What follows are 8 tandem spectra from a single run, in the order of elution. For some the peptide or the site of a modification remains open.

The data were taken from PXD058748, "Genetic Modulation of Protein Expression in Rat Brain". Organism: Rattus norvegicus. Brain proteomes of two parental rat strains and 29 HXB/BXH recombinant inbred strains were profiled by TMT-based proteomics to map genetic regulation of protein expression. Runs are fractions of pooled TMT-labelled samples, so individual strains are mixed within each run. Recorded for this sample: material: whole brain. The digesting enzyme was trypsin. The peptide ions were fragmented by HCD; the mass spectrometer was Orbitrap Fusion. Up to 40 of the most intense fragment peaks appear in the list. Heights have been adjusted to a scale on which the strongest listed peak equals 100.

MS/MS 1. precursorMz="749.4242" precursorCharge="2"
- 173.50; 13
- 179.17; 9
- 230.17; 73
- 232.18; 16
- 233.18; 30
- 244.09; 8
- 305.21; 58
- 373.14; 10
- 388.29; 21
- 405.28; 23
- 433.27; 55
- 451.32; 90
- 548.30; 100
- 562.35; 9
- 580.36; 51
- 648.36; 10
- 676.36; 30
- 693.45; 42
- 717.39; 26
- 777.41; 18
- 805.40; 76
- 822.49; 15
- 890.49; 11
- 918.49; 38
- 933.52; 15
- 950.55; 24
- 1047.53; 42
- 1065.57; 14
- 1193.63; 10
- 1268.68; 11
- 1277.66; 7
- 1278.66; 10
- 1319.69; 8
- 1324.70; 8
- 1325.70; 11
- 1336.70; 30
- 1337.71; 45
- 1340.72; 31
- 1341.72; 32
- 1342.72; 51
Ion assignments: int. DQ = 244.09; cleaved tag = 305.21; int. DQE = 373.14; a1 = 405.28; b1 = 433.27; y1 = 451.32; b2 = 548.30; y2-H2O = 562.35; y2 = 580.36; a3 = 648.36; b3 = 676.36; y3 = 693.45; a4 = 777.41; b4 = 805.40; y4 = 822.49; a5 = 890.49; b5 = 918.49; y5-NH3 = 933.52; y5 = 950.55; b6 = 1047.53; y6 = 1065.57
Proposed peptide: [TMTpro]-QDQELEK[TMTpro] - 99%
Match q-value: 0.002

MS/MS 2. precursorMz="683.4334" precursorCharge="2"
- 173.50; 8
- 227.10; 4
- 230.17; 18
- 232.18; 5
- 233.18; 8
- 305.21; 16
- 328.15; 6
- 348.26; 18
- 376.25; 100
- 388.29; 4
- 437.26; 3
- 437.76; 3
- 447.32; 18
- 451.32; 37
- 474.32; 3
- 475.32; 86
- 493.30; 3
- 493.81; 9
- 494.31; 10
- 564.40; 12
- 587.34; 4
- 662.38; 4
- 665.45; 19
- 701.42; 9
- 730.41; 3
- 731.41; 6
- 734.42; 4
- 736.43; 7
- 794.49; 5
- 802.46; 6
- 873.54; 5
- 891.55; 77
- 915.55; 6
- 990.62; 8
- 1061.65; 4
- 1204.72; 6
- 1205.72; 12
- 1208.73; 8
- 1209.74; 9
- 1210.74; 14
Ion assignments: cleaved tag = 305.21; int. PTE = 328.15; y5-NH3++ = 437.76; a2 = 447.32; y1 = 451.32; b2 = 475.32; y6-NH3++ = 494.31; y2 = 564.40; y4 = 794.49; b5 = 802.46; y5-H2O = 873.54; y5 = 891.55; b6 = 915.55
Proposed peptide: [TMTpro]-GLPTELK[TMTpro] - 30% or [TMTpro]-GLPETLK[TMTpro] - 5%

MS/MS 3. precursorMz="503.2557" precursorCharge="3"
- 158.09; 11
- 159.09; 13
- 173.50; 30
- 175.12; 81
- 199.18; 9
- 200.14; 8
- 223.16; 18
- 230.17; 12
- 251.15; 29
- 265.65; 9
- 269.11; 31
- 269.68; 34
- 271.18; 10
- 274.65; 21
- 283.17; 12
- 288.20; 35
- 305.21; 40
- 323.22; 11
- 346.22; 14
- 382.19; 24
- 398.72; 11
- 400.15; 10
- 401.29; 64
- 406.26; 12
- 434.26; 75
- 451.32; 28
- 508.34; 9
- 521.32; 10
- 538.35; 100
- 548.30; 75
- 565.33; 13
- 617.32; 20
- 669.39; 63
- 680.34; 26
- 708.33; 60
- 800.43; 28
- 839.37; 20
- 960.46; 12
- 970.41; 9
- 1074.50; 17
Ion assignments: y1-NH3 = 158.09; y1 = 175.12; int. HL-CO = 223.16; int. HL = 251.15; int. MH = 269.11; y4++ = 269.68; y2-NH3 = 271.18; y2 = 288.20; cleaved tag = 305.21; int. MHL = 382.19; int. MMH = 400.15; y3 = 401.29; a1 = 406.26; b1 = 434.26; y4-NH3 = 521.32; y4 = 538.35; b2 = 548.30; y5 = 669.39; a3 = 680.34; b3 = 708.33; y6 = 800.43; b4 = 839.37; y7 = 960.46; b5 = 970.41; y8 = 1074.50
Proposed peptide: [TMTpro]-ENC[Carbamidomethyl]MMHLLR - 99%
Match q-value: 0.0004

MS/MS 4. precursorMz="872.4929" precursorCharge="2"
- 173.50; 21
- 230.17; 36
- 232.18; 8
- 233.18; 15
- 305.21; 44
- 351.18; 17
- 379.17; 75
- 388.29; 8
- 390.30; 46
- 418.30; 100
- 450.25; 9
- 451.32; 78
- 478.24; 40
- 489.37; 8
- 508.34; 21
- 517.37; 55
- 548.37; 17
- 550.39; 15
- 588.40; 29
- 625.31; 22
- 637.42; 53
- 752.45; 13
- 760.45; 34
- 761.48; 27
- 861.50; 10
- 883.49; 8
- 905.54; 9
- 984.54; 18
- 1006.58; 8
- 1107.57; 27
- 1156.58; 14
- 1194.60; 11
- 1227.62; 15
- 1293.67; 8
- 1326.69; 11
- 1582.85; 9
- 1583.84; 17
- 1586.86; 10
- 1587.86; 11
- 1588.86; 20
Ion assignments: cleaved tag = 305.21; a3 = 351.18; b3 = 379.17; a4 = 450.25; y1 = 451.32; b4 = 478.24; y2 = 508.34; b5 = 625.31; y5 = 761.48; y7 = 905.54; y8 = 1006.58; b13 = 1293.67
Proposed peptide: [Acetyl]-AQHVFLTGSPGVGK[TMTpro] - 99%
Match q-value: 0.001

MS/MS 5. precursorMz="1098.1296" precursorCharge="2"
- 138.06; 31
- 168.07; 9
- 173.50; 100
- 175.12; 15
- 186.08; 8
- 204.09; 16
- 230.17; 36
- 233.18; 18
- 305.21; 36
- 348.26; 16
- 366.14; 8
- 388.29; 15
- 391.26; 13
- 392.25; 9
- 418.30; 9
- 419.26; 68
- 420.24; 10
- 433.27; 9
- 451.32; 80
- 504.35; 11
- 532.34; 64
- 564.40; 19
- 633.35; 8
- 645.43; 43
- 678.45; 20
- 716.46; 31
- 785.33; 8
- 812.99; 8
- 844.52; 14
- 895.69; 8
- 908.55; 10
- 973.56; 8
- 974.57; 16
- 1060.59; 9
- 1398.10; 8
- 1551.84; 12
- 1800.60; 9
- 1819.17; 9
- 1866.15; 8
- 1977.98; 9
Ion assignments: cleaved tag = 305.21; a1 = 391.26; b1 = 419.26; y1 = 451.32; a2 = 504.35; b2 = 532.34; y2 = 564.40; b3 = 645.43; y3 = 678.45; b4 = 716.46; b5 = 844.52; b6 = 973.56; b7 = 1060.59
Proposed peptide: [TMTpro]-NLLAQESVETQNLK[TMTpro] - 99%
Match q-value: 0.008

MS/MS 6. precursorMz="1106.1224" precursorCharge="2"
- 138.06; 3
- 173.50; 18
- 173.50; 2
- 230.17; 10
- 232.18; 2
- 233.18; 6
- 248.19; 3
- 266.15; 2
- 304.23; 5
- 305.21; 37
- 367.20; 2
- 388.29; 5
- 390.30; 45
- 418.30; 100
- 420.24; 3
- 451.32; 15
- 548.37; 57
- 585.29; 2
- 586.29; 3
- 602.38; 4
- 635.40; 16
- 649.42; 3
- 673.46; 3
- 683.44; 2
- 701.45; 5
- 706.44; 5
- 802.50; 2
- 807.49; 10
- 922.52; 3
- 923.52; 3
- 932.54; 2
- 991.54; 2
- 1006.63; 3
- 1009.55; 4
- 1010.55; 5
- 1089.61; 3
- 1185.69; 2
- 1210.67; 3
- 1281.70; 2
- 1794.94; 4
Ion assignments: cleaved tag = 305.21; a1 = 390.30; b1 = 418.30; y1 = 451.32; y2 = 548.37; int. PSVTEA = 585.29; b3 = 602.38; y3 = 635.40; a4 = 673.46; b4-H2O = 683.44; b4 = 701.45; y4 = 706.44; b5 = 802.50; y5 = 807.49; y6 = 922.52; y6 isotope = 923.52; y7-H2O = 991.54; y7 = 1009.55; y7 isotope = 1010.55; b8 = 1089.61
Proposed peptide: [TMTpro]-IPSVTEASLSDTASPK[TMTpro] - 99%
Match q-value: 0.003

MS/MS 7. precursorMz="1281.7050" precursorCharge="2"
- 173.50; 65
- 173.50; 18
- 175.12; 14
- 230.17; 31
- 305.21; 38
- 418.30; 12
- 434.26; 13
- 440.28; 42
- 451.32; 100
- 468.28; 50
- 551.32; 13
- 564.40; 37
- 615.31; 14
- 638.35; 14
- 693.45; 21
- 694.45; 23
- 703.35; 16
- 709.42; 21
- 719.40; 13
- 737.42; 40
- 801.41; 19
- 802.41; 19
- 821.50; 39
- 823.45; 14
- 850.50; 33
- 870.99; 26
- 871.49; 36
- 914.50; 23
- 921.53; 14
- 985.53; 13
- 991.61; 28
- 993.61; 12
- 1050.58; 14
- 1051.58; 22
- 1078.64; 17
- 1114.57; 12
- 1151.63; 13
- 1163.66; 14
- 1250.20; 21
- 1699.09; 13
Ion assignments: cleaved tag = 305.21; a1 = 440.28; y1 = 451.32; b1 = 468.28; b2-CH4SO = 551.32; y2 = 564.40; b2 = 615.31; b3-CH4SO = 638.35; y3 = 693.45; b4-CH4SO = 737.42; b4 = 801.41; b4 isotope = 802.41; y5 = 821.50; b5-CH4SO = 850.50; b5 = 914.50; b6-CH4SO = 921.53; b6 = 985.53; y7 = 991.61; b7-CH4SO = 1050.58; y8 = 1078.64; b7 = 1114.57; b8-CH4SO = 1163.66
Proposed peptide: [TMTpro]-YM[Oxidation]SVIAELEQSGLGAELK[TMTpro] - 99%
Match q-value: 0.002

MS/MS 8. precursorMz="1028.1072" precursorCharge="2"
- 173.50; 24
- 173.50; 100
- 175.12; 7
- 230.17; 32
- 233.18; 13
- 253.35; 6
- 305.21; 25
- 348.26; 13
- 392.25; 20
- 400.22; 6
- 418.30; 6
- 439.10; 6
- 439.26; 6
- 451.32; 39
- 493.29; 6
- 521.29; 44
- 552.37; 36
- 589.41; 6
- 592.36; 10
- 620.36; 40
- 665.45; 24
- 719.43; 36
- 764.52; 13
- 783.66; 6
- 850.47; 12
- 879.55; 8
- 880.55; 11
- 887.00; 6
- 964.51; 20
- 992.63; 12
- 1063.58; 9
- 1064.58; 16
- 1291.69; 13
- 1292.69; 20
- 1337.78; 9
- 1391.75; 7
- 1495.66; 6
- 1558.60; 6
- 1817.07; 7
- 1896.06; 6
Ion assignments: cleaved tag = 305.21; b1 = 392.25; y1 = 451.32; a2 = 493.29; b2 = 521.29; y2 = 552.37; a3 = 592.36; b3 = 620.36; y3 = 665.45; b4 = 719.43; y4 = 764.52; b5 = 850.47; y5 = 879.55; b6 = 964.51; y6 = 992.63; b7 = 1063.58; b9 = 1291.69; b9 isotope = 1292.69
Proposed peptide: [TMTpro]-SEVVMNVLDVLTK[TMTpro] - 99%
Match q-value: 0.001